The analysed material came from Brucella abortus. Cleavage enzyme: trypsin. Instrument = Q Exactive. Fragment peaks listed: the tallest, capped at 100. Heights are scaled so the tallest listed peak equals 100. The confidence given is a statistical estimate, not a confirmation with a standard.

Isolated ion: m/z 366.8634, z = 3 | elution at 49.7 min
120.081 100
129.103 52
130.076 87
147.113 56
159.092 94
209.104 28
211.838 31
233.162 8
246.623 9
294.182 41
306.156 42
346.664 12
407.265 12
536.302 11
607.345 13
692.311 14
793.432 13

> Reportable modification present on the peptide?
None.

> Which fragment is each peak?
120.08 F immonium
129.10 y1-H2O
147.11 y1
159.09 W immonium
209.10 int. AH
246.62 b4 2+
294.18 y2
306.16 b3
346.66 b6 2+
407.27 y3
536.30 y4
607.35 y5
692.31 b6
793.43 y6

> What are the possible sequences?
PAHWAELFK
Estimated confidence: confident
Not ruled out: n/a

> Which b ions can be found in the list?
b3, b4 and b6.

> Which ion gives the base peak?
The ion F immonium accounts for m/z 120.081: the immonium ion of phenylalanine.